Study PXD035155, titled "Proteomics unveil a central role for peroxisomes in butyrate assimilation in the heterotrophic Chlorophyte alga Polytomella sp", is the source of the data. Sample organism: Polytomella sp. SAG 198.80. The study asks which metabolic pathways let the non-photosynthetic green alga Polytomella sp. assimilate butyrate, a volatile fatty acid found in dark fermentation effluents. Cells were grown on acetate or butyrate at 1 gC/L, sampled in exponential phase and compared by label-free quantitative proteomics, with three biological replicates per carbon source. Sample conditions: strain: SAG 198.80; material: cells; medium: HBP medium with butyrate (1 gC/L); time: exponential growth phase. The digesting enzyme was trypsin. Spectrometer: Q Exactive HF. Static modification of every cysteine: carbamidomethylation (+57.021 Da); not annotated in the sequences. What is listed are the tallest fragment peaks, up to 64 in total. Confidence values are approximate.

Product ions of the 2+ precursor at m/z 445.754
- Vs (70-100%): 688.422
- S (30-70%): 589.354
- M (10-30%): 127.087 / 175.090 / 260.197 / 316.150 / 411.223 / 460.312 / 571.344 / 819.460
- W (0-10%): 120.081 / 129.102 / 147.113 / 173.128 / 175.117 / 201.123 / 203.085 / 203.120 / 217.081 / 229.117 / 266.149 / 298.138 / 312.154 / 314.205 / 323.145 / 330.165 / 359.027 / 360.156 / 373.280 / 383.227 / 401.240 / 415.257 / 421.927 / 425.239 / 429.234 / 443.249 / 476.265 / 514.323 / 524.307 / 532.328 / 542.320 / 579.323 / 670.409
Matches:
1) AMVESLLK (0.99)
Elemental formula: C39H71N9O12S
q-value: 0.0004
Protein: RmlD-like substrate binding domain-containing protein (PPAR00522_LOCUS10480, A0A7S0YFU6)
Location: 141-148
Stretches of unproven order: none
Fragment annotation: 147.113 -> y1, 260.197 -> y2, 373.280 -> y3, 460.312 -> y4, 589.354 -> y5, 688.422 -> y6, 819.460 -> y7, 203.085 -> b2, 129.102 -> y1-H2O, 571.344 -> y5-H2O, 670.409 -> y6-H2O, 175.090 -> a2, 173.128 -> SL-CO internal, 201.123 -> SL internal, 217.081 -> ES internal, 229.117 -> VE internal, 298.138 -> VES-H2O internal, 312.154 -> ESL-H2O internal, 314.205 -> SLL internal, 316.150 -> VES internal, 330.165 -> ESL internal, 360.156 -> MVE internal, 429.234 -> VESL internal, 443.249 -> ESLL internal